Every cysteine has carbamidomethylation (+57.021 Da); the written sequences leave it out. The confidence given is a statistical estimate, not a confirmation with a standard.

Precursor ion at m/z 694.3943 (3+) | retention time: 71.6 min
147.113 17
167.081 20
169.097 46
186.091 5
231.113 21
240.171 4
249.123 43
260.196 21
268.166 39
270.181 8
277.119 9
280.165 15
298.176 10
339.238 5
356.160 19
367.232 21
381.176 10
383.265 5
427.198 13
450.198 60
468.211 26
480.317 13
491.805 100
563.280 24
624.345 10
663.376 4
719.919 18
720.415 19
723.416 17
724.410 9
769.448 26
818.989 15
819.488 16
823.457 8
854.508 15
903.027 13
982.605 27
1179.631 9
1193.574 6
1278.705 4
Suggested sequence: EFPAVVLLDDPRADLAVLK, 0.99
Mods: none; Monoisotopic mass: 2080.1568 Da; Precursor error: +2.0 ppm; Matched intensity: 67%; Cleavages seen: 9 of 18; Organism: Caulobacter vibrioides; Stretches of unproven order: E1-F2, L8-D10, P11-V17
Peak identities: 147.113 y1; 169.097 int PA; 249.123 a2; 260.196 y2; 268.166 int PAV; 270.181 int AVV; 277.119 b2; 356.160 b3-18; 367.232 int PAVV; 383.265 int AVVL; 427.198 b4-18; 480.317 int PAVVL; 491.805 y9^2; 624.345 int PRADLA; 663.376 y12^2; 719.919 y13^2; 720.415 y13^2 iso1; 769.448 y14^2; 818.989 y15^2; 819.488 y15^2 iso1; 854.508 y16^2; 903.027 y17^2; 982.605 y9

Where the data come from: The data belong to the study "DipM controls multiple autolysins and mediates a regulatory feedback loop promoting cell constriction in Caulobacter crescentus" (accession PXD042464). Organism: Caulobacter vibrioides. The protease here was trypsin. Peptides were fragmented with HCD and the spectra were recorded on Q Exactive Plus.